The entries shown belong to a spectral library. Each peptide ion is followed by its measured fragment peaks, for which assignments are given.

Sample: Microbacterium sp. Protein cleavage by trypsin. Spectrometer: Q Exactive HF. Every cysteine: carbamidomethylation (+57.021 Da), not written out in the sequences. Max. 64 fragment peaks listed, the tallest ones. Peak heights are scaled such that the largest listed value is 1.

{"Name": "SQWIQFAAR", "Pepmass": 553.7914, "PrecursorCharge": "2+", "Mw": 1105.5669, "masses": [84.045,84.082,86.097,101.071,105.066,112.087,120.081,129.102,158.092,159.092,164.034,170.060,175.119,181.061,188.103,198.088,199.071,213.448,216.098,229.130,246.156,272.175,283.143,300.170,317.193,385.154,402.179,464.262,574.304,575.294,592.320,705.405,891.485], "heights": [0.027,0.030,0.210,0.040,0.847,0.031,0.039,0.049,0.026,0.518,0.082,0.036,0.196,0.342,0.034,0.049,0.136,0.034,1.000,0.028,0.093,0.187,0.029,0.087,0.082,0.027,0.181,0.242,0.038,0.094,0.578,0.545,0.994], "label": ["immonium Q-NH3","","immonium L/I","immonium Q","","immonium R-NH3","immonium F","","y1-NH3","immonium W","","","y1","","a2","b2-H2O","b2-NH3","","b2","y2-NH3","y2","","","y3-NH3","y3","b3-NH3","b3","y4","","y5-NH3","y5","y6","y7"]}
How sure: 99%

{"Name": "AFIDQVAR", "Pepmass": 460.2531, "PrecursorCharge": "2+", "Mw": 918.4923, "masses": [69.071,70.061,70.066,72.081,74.061,84.045,86.097,101.072,110.071,112.087,115.087,116.071,120.081,129.102,147.112,158.092,166.086,167.055,169.134,175.119,183.112,189.087,191.118,197.128,201.123,219.113,229.117,233.165,244.094,246.156,260.197,261.158,269.124,326.138,328.200,343.160,344.154,345.226,357.176,414.197,442.243,443.224,455.270,456.253,473.210,473.283,571.278,588.309,591.310,701.394,848.461], "heights": [0.015,0.014,0.367,0.138,0.019,0.016,0.648,0.013,0.082,0.059,0.012,0.014,0.983,0.042,0.033,0.043,0.013,0.013,0.146,0.395,0.011,0.013,1.000,0.021,0.039,0.389,0.035,0.132,0.062,0.070,0.037,0.019,0.011,0.011,0.013,0.017,0.013,0.060,0.057,0.011,0.021,0.062,0.011,0.043,0.014,0.329,0.014,0.591,0.010,0.500,0.015], "label": ["","","","immonium V","","immonium Q-NH3","immonium L/I","immonium Q","","immonium R-NH3","","","immonium F","","","y1-NH3","","","","y1","","","a2","","internal-ID-CO","b2","internal-ID","internal-FI-CO","internal-DQ","y2","","internal-FI","","","y3-NH3","internal-DQV","","y3","internal-IDQ","internal-DQVA","","","y4-H2O","y4-NH3","","y4","y5-NH3","y5","","y6","y7"]}
How sure: 99%

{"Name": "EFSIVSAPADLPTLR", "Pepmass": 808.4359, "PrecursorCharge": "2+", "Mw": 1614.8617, "masses": [120.081,129.102,136.076,153.661,157.132,175.119,274.103,277.118,302.481,346.139,364.148,486.299,569.342,599.386,882.509,926.508,953.534,1040.577,1072.588,1073.576,1139.637,1228.671,1229.655], "heights": [0.319,0.097,0.159,0.089,0.096,0.353,0.124,0.100,0.169,0.193,0.129,0.123,0.156,0.515,1.000,0.104,0.382,0.862,0.119,0.496,0.454,0.105,0.290], "label": ["immonium F","","","","","y1","","b2","","b3-H2O","b3","y4","","y5","y8","","y9","y10","","","y11","",""]}
How sure: 99%

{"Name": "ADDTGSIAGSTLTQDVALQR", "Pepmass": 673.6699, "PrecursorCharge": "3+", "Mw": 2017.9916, "masses": [159.077,173.128,175.119,185.128,187.071,217.082,302.098,303.179,416.258,487.297,529.181,586.367,701.395,812.421,829.454,930.495,1319.310], "heights": [0.263,0.214,0.842,0.219,0.237,0.152,0.172,0.209,0.225,1.000,0.150,0.622,0.921,0.199,0.622,0.821,0.174], "label": ["a2","","y1","internal-IA","b2","internal-DT","b3","y2","y3","y4","b6-H2O","y5","y6","y7-NH3","y7","y8",""]}
How sure: 99%

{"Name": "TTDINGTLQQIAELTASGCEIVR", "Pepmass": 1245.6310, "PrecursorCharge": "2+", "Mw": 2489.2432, "masses": [175.119,318.129,529.728,733.370,798.400,820.406,891.436,992.479,1105.568,1234.606,1305.659,1418.723,1546.797,1674.853,1946.008], "heights": [0.404,0.185,0.138,0.226,0.166,0.242,0.233,0.563,0.235,0.468,1.000,0.464,0.686,0.479,0.222], "label": ["y1","b3","","y6","b8-H2O","y7","y8","y9","y10","y11","y12","y13","y14","y15","y18"]}
How sure: 99%